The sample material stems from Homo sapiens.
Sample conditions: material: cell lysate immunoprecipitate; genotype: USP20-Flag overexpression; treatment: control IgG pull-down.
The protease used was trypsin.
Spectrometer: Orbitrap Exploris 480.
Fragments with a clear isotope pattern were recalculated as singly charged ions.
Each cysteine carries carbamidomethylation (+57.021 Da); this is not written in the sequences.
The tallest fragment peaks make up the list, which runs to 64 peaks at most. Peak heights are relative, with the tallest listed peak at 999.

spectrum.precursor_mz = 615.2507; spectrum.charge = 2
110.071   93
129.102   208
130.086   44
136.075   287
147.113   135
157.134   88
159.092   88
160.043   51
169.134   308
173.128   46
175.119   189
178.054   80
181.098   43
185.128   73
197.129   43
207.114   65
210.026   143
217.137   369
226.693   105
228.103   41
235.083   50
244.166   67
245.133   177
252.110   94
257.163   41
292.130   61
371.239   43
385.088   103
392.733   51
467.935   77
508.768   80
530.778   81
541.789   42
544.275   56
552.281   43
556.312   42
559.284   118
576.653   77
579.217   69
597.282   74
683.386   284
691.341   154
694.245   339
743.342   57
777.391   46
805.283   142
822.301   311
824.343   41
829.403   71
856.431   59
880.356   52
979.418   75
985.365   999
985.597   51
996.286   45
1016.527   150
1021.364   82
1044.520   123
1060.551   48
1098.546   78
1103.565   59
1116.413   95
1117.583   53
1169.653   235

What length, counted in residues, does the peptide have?
The peptide has 9 residues.

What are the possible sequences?
LMYQDECDR
Certainty: 0.99
Alternative assignments: none in contention

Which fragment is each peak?
immonium Y (136.08) | y1+ (175.12) | a2+ (217.14) | b2+ (245.13) | y4+ (579.22) | y5+ (694.25) | y6-NH3+ (805.28) | y6+ (822.30) | y7+ (985.37) | y8+ (1116.41)

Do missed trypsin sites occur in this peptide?
No.